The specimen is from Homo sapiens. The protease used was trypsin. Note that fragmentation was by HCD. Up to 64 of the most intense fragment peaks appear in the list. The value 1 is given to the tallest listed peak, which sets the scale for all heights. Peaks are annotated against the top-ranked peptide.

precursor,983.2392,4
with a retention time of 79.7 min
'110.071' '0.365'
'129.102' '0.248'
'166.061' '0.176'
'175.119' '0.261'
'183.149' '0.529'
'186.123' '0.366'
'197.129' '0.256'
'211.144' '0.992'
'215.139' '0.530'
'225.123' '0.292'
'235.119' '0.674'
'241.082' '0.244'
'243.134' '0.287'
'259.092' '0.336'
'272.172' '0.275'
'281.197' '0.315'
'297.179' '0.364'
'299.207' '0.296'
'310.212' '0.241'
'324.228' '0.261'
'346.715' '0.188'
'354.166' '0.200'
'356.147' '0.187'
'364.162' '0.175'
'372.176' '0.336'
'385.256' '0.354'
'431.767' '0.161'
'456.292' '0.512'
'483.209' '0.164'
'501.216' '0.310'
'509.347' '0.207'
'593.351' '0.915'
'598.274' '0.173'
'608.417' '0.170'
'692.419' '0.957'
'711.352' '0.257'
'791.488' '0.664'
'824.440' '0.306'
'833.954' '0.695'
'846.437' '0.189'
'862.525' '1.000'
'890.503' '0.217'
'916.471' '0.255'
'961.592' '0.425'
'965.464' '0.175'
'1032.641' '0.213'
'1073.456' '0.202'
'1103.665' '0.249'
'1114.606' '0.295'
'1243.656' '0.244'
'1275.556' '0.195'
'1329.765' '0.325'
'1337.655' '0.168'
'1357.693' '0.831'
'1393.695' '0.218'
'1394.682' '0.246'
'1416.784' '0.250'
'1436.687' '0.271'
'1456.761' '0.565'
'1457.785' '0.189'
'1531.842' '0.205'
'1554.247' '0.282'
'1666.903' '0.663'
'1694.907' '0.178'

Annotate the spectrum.
  110.071 Imm-H
  175.119 y1+
  183.149 int(PL-CO)
  211.144 int(PL)
  215.139 a2+
  225.123 b2-H2O+
  235.119 int(PH)
  241.082 int(EE-H2O)
  243.134 b2+
  259.092 int(EE)
  272.172 y2+
  297.179 y5++
  324.228 int(PLI)
  346.715 y6++
  354.166 b3-H2O+
  356.147 int(EEP)
  364.162 int(PHE)
  372.176 b3+
  385.256 y3+
  431.767 y8++
  456.292 y4+
  483.209 b4-H2O+
  501.216 b4+
  593.351 y5+
  598.274 b5+
  692.419 y6+
  711.352 b6+
  791.488 y7+
  824.440 b7+
  862.525 y8+
  916.471 y17++
  961.592 y9+
  1032.641 y10+
  1103.665 y11+
  1329.765 y13+
  1416.784 y14+
  1436.687 y25++

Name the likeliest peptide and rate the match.
1. ELEEPLIPHEFYEQC[Carbamidomethyl]IAHYDSPEAAVAVVHALPR (0.99)

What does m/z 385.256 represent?
mz=385.256; ion=y3+; description=the last 3 residues (LPR), charge 1+